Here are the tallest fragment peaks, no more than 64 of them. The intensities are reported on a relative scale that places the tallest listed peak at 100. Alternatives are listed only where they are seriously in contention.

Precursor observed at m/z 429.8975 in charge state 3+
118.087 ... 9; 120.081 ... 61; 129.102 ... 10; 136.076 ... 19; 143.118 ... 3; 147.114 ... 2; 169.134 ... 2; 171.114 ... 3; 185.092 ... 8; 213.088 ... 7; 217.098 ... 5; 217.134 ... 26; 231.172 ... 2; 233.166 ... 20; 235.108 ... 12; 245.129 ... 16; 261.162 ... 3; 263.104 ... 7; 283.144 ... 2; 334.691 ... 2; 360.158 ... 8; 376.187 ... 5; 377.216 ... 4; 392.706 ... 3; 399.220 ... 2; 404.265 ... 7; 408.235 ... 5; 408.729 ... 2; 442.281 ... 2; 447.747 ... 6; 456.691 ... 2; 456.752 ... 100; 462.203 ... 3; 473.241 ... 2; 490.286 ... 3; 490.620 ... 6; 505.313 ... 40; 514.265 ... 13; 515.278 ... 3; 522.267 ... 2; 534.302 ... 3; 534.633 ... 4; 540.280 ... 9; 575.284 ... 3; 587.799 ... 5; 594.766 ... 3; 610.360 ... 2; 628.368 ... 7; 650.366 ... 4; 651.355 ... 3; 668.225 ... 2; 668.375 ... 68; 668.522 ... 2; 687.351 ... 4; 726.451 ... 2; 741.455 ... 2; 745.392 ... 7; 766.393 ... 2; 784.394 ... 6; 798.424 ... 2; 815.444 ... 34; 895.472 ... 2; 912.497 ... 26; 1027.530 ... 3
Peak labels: 456.752 = y7²⁺ | 668.375 = y5 | 120.081 = imm F | 505.313 = y4 | 815.444 = y6 | 217.134 = int PF-CO | 912.497 = y7 | 233.166 = a2 | 136.076 = imm Y | 245.129 = int PF | 514.265 = y8²⁺ | 235.108 = int FD-CO | 129.102 = y1-H2O | 185.092 = int DP-CO | 360.158 = int FDP | 213.088 = int DP | 263.104 = int FD | 404.265 = y3 | 447.747 = y7-H2O²⁺ | 587.799 = y9²⁺ | 376.187 = b3 | 650.366 = y5-H2O | 261.162 = b2 | 651.355 = y5-NH3 | 1027.530 = y8 | 798.424 = y6-NH3 | 473.241 = b4 | 766.393 = int PFYTTR | 147.114 = y1 | 399.220 = y6-H2O²⁺ | 334.691 = y5²⁺ | 522.267 = int YTTR | 895.472 = y7-NH3
Potential peptides:
  IFDPFYTTRK, probability 99%
Modified residues: none; Precursor error: +3.7 ppm; Order not shown by the fragments: T8-R9

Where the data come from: The sample under study is from Desulfofundulus sp. TPOSR. The sample: strain: TPOSR (DSM 110707); genome: GCF_011393055.1; material: cells; treatment: lactate (20 mM) as electron donor; time: mid-exponential phase. The proteins had been digested by trypsin. Fragment spectra were generated by HCD and measured on Orbitrap Exploris 480.